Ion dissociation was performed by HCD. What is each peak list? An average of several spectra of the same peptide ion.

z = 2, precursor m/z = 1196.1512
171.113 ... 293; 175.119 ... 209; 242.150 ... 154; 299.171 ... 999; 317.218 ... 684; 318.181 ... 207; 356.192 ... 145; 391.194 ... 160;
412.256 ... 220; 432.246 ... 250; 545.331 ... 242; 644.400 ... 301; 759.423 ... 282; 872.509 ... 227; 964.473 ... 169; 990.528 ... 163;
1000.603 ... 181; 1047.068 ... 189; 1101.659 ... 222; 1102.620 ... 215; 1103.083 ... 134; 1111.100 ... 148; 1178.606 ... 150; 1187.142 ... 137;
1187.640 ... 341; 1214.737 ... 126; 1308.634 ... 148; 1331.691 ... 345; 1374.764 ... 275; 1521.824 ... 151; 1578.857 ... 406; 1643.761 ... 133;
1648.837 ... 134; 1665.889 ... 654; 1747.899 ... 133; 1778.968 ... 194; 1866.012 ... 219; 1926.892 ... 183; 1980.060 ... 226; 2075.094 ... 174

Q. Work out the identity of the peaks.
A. b2 171.113, internal QL 242.150, b3 299.171, y3 317.218, internal QLN 356.192, b4 412.256, y4 432.246, y5 545.331, y6 644.400, y7 759.423, y8 872.509, y18++ 990.528, y9 1000.603, y19++ 1047.068, y10 1101.659, y20++ 1111.100, precursor-H2O++ 1187.142, precursor-NH3++ 1187.640, y11 1214.737, y12 1374.764, y13 1521.824, y14 1578.857, y15 1665.889, b16 1747.899, y16 1778.968, y17 1866.012, y18 1980.060, b19 2075.094

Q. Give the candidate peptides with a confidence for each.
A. AVQLNSLSGFC(+57.02)LTKLDVLDGLK
ID confidence: confident
Close rivals: none

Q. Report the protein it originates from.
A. Adenylosuccinate synthetase (purA, P0A7D4), residues 319 to 340.

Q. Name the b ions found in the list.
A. b2, b3, b4, b16 and b19.